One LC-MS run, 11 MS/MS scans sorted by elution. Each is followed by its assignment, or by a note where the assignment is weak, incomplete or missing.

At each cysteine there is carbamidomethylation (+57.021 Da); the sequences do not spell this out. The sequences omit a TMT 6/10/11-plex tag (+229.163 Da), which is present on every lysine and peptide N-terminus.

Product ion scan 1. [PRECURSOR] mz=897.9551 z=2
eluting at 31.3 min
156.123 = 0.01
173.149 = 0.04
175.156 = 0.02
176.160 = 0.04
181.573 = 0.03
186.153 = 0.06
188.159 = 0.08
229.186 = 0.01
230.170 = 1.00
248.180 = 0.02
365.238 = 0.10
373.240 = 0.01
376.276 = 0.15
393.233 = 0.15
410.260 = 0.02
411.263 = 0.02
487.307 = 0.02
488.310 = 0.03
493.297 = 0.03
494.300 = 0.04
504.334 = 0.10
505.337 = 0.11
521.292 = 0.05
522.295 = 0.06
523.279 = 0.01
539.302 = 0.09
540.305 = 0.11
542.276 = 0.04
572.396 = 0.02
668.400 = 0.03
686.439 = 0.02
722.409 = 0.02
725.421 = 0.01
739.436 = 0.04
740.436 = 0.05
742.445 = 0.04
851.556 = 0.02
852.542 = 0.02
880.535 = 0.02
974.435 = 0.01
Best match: M(ox)NDSNSSGAGGPVK
Estimated confidence: 60%
Ions assigned: {"376.276": "y1", "572.396": "y3", "686.439": "y5", "740.436": "y6-NH3", "542.276": "b3-CH4SO", "974.435": "b8-CH4SO", "230.170": "whole tag"}

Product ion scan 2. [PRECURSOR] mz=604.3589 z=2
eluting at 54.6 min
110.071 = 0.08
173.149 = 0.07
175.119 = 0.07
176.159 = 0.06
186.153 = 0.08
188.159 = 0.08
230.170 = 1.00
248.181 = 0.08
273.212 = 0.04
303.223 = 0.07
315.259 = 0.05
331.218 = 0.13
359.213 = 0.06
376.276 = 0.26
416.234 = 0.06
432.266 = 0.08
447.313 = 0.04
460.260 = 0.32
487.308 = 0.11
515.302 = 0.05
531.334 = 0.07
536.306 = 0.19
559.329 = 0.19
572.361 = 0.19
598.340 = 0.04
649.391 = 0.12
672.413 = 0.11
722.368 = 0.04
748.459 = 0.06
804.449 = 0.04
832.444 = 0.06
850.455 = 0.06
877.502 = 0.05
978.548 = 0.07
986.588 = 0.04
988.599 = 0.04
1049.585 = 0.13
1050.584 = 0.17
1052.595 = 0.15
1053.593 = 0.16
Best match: ETAMIGK
Estimated confidence: 45%
Runners-up: EGVM(ox)VAK (25%)
More than one peptide fits the precursor and some of the fragments.
Ions assigned (best match): {"376.276": "y1", "748.459": "y5", "359.213": "b1", "460.260": "b2", "832.444": "b6", "331.218": "a1", "432.266": "a2", "804.449": "a6", "230.170": "whole tag"}

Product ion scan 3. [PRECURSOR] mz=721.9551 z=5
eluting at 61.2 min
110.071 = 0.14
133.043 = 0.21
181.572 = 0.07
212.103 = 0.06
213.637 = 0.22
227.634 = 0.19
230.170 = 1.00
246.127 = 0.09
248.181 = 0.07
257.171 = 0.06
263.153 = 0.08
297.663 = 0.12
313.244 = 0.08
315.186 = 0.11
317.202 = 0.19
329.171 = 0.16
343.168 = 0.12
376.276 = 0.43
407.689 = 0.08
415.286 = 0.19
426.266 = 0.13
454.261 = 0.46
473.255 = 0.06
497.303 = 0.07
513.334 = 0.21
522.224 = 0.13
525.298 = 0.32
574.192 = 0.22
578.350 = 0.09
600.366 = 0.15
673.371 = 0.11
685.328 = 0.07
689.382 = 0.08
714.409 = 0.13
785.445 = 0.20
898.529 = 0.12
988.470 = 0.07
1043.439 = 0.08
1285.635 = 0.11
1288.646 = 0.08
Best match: SHACENDQYGKPGGCSDICLLANSHK
Estimated confidence: 90%
Formula: C142[13C]12H244N41[15N]3O49S3
Ions assigned: {"376.276": "y1", "513.334": "y2", "257.171": "y2 2+", "600.366": "y3", "714.409": "y4", "785.445": "y5", "898.529": "y6", "317.202": "b1", "454.261": "b2", "227.634": "b2 2+", "525.298": "b3", "263.153": "b3 2+", "685.328": "b4", "343.168": "b4 2+", "407.689": "b5 2+", "1043.439": "b7", "522.224": "b7 2+", "426.266": "a2", "497.303": "a3", "212.103": "internal PGG", "415.286": "internal GK", "574.192": "internal PGGCSD", "578.350": "internal YGK", "110.071": "H immonium", "133.043": "C(cam) immonium", "230.170": "whole tag"}

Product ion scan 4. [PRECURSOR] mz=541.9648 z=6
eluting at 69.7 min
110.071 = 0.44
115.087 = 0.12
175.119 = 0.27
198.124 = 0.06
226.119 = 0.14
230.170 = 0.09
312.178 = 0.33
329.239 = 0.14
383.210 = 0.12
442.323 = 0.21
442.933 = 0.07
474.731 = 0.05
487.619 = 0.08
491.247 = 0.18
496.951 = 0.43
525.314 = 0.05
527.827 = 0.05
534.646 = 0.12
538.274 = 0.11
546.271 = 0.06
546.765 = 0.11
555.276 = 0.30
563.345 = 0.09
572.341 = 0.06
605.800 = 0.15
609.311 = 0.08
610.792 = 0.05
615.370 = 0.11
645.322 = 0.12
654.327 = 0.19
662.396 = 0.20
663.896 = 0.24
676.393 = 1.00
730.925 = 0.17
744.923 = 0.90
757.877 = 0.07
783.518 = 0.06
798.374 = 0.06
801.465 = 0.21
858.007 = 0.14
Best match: VLVLEDRAPEHIIPQPTQTDRAPEHR
Estimated confidence: 99%
Formula: C139[13C]4H233N42[15N]O43
Ions assigned: {"175.119": "y1", "312.178": "y2", "538.274": "y4", "609.311": "y5", "383.210": "y6 2+", "491.247": "y8 2+", "555.276": "y9 2+", "605.800": "y10 2+", "654.327": "y11 2+", "329.239": "b1", "442.323": "b2", "783.518": "b5", "527.827": "b7 2+", "563.345": "b8 2+", "676.393": "b10 2+", "744.923": "b11 2+", "496.951": "b11 3+", "801.465": "b12 2+", "534.646": "b12 3+", "858.007": "b13 2+", "572.341": "b13 3+", "546.271": "y9-H2O 2+", "546.765": "y9-NH3 2+", "645.322": "y11-H2O 2+", "757.877": "y13-H2O 2+", "198.124": "internal PQ-CO", "226.119": "internal PQ", "110.071": "H immonium", "230.170": "whole tag"}

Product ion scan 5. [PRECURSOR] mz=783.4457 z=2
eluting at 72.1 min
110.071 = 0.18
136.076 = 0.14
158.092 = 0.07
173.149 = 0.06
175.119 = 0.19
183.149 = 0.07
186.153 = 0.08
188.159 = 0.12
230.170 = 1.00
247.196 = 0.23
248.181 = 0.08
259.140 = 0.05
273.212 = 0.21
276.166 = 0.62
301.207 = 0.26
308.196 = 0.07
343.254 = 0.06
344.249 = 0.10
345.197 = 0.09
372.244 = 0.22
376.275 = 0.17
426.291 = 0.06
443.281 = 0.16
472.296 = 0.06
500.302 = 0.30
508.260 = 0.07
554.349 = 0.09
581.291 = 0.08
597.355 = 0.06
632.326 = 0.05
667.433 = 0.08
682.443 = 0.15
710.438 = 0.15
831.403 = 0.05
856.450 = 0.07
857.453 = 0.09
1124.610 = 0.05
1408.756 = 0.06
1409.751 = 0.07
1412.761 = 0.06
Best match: AAAGPLPPISADTR
Estimated confidence: 99%
Formula: C66[13C]4H117N18[15N]O21
Ions assigned: {"175.119": "y1", "276.166": "y2", "856.450": "y8", "301.207": "b1", "372.244": "b2", "443.281": "b3", "500.302": "b4", "597.355": "b5", "710.438": "b6", "158.092": "y1-NH3", "259.140": "y2-NH3", "273.212": "a1", "344.249": "a2", "682.443": "a6", "308.196": "internal PLP", "581.291": "internal PPISAD", "230.170": "whole tag"}

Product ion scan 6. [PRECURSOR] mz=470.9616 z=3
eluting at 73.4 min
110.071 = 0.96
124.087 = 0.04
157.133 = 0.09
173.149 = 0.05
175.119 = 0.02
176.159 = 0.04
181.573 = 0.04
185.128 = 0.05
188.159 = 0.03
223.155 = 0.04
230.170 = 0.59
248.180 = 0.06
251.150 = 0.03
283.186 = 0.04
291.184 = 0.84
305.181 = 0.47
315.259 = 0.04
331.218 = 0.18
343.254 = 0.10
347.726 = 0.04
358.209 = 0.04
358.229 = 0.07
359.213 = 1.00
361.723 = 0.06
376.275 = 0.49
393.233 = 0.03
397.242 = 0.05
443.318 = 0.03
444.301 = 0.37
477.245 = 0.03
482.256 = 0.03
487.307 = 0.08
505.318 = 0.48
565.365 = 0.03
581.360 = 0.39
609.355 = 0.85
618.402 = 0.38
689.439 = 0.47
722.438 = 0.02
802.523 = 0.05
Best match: ELHIALEK
Estimated confidence: 99%
Formula: C59[13C]8H113N13[15N]2O17
Ions assigned: {"376.275": "y1", "505.318": "y2", "618.402": "y3", "689.439": "y4", "802.523": "y5", "359.213": "b1", "609.355": "b3", "305.181": "b3 2+", "722.438": "b4", "361.723": "b4 2+", "397.242": "b5 2+", "487.307": "y2-H2O", "331.218": "a1", "444.301": "a2", "581.360": "a3", "157.133": "internal IA-CO", "185.128": "internal IA", "223.155": "internal LH-CO", "251.150": "internal LH", "110.071": "H immonium", "230.170": "whole tag"}

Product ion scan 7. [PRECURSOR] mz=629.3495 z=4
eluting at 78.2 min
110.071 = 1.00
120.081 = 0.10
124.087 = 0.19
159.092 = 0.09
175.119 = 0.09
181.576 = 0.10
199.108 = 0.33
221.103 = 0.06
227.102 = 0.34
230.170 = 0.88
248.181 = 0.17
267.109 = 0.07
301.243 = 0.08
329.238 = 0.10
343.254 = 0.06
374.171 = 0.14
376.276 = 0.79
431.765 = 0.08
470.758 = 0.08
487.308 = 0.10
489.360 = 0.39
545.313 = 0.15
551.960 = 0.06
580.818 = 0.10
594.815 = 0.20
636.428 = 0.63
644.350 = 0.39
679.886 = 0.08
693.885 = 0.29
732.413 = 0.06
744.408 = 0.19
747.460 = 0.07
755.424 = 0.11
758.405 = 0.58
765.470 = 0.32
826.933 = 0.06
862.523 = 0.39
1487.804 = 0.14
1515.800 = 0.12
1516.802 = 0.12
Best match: VSEARPSTMVVEHPEFLK
Estimated confidence: 99%
Formula: C107[13C]8H186N26[15N]2O32S
Ions assigned: {"376.276": "y1", "489.360": "y2", "636.428": "y3", "765.470": "y4", "862.523": "y5", "431.765": "y5 2+", "329.238": "b1", "545.313": "b3", "594.815": "b9 2+", "644.350": "b10 2+", "693.885": "b11 2+", "1515.800": "b12", "758.405": "b12 2+", "826.933": "b13 2+", "747.460": "y4-H2O", "755.424": "b5-NH3", "301.243": "a1", "1487.804": "a12", "199.108": "internal PE-CO", "227.102": "internal PE", "267.109": "internal EH", "374.171": "internal PEF", "110.071": "H immonium", "120.081": "F immonium", "230.170": "whole tag", "1516.802": "b12 13C"}

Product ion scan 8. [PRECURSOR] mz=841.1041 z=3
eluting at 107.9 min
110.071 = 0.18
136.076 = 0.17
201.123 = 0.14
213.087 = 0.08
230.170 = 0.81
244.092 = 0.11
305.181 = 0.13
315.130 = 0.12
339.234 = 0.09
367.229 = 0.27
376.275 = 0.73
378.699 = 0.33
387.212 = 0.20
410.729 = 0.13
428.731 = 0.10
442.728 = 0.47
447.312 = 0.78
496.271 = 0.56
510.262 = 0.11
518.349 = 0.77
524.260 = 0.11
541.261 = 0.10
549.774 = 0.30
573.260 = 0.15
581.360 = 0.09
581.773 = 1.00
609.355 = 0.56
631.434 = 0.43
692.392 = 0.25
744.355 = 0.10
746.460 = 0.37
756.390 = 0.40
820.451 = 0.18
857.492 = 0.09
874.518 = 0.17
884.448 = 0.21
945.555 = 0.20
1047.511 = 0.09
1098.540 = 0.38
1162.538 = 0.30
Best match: HELM(ox)QYDLETAAQDLAAK
Estimated confidence: 99%
Formula: C104[13C]8H179N25[15N]2O36S
Ions assigned: {"376.275": "y1", "447.312": "y2", "518.349": "y3", "631.434": "y4", "746.460": "y5", "874.518": "y6", "945.555": "y7", "367.229": "b1", "496.271": "b2", "609.355": "b3", "305.181": "b3 2+", "756.390": "b4", "378.699": "b4 2+", "884.448": "b5", "442.728": "b5 2+", "1047.511": "b6", "524.260": "b6 2+", "1162.538": "b7", "581.773": "b7 2+", "857.492": "y6-NH3", "692.392": "b4-CH4SO", "820.451": "b5-CH4SO", "1098.540": "b7-CH4SO", "573.260": "b7-NH3 2+", "744.355": "b10-H2O 2+", "339.234": "a1", "581.360": "a3", "244.092": "internal QD", "315.130": "internal AQD", "110.071": "H immonium", "136.076": "Y immonium", "230.170": "whole tag"}

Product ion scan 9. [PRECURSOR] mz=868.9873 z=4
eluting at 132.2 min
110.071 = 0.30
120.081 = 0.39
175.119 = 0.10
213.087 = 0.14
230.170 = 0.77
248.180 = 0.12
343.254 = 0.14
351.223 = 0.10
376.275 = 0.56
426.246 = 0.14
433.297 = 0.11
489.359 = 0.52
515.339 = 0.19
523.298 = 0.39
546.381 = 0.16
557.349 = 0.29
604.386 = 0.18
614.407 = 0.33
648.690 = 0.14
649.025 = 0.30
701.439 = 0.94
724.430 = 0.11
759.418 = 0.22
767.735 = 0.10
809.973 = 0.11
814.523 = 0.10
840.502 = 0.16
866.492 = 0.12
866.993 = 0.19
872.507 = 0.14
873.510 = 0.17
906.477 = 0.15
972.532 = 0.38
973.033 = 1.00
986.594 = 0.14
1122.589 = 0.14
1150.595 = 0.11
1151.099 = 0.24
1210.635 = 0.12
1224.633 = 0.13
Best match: KAEADRIVFENPDPSDGFVLIPDLK
Estimated confidence: 90%
Formula: C150[13C]12H257N34[15N]3O46
Ions assigned: {"376.275": "y1", "489.359": "y2", "604.386": "y3", "701.439": "y4", "351.223": "y4 2+", "814.523": "y5", "866.492": "b11 2+", "972.532": "b13 2+", "648.690": "b13 3+", "1150.595": "b17 2+", "120.081": "F immonium", "230.170": "whole tag", "649.025": "b13 3+ 13C", "866.993": "b11 2+ 13C", "1151.099": "b17 2+ 13C"}

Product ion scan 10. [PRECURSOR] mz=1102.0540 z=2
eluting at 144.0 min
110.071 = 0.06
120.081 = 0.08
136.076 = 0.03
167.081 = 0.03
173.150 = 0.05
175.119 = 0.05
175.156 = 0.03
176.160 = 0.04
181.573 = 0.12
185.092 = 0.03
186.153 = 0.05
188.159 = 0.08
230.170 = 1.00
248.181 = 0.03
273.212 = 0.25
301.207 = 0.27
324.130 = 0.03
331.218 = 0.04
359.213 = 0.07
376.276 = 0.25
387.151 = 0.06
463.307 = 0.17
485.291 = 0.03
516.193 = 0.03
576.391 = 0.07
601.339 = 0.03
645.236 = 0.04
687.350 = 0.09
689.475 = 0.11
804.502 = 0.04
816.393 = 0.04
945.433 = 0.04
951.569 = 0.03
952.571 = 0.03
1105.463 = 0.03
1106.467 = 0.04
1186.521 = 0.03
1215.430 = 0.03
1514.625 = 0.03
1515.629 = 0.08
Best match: APSSDEECFFDLLSK
Estimated confidence: 99%
Formula: C92[13C]8H153N19[15N]2O32S
Ions assigned: {"376.276": "y1", "463.307": "y2", "576.391": "y3", "689.475": "y4", "804.502": "y5", "951.569": "y6", "301.207": "b1", "485.291": "b3", "687.350": "b5", "816.393": "b6", "945.433": "b7", "1105.463": "b8", "1514.625": "b11", "273.212": "a1", "167.081": "internal PS-H2O", "185.092": "internal PS", "387.151": "internal PSSD", "516.193": "internal PSSDE", "645.236": "internal PSSDEE", "120.081": "F immonium", "230.170": "whole tag", "1106.467": "b8 13C"}

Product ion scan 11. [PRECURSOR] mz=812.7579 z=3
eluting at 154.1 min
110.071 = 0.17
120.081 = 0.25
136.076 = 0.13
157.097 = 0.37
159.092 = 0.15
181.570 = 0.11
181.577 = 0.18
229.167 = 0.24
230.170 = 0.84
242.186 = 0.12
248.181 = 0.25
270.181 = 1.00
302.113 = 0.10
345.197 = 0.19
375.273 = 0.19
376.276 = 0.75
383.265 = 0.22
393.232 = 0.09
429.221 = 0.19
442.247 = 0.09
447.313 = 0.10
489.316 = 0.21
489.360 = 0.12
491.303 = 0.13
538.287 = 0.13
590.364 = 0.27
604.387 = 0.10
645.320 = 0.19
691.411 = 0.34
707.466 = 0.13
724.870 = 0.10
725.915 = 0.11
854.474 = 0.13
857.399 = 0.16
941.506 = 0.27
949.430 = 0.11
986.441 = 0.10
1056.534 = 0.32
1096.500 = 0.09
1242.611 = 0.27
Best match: DWNPDEPRDFIDAFLK
Estimated confidence: 90%
Formula: C107[13C]8H168N24[15N]2O32
Ions assigned: {"376.276": "y1", "489.360": "y2", "707.466": "y4", "725.915": "y10 2+", "345.197": "b1", "645.320": "b3", "857.399": "b5", "986.441": "b6", "120.081": "F immonium", "159.092": "W immonium", "230.170": "whole tag"}

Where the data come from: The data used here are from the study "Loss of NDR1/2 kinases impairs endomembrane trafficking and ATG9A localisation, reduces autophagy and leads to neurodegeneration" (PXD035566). The sample originates from Mus musculus. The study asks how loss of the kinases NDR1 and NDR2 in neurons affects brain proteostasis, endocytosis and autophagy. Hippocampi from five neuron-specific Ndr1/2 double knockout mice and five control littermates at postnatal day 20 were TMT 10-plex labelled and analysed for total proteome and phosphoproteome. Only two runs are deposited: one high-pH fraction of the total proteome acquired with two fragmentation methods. Recorded for this sample: strain: C57BL/6J background; material: hippocampus; time: postnatal day 20; extract: total proteome (phospho-enrichment flow-through), high-pH reversed-phase fraction; tmt mix: 5 control and 5 Ndr1/2 double knockout hippocampi; fraction: high-pH fraction 4. enzyme=trypsin. Instrument: Orbitrap Eclipse; fragmentation: HCD.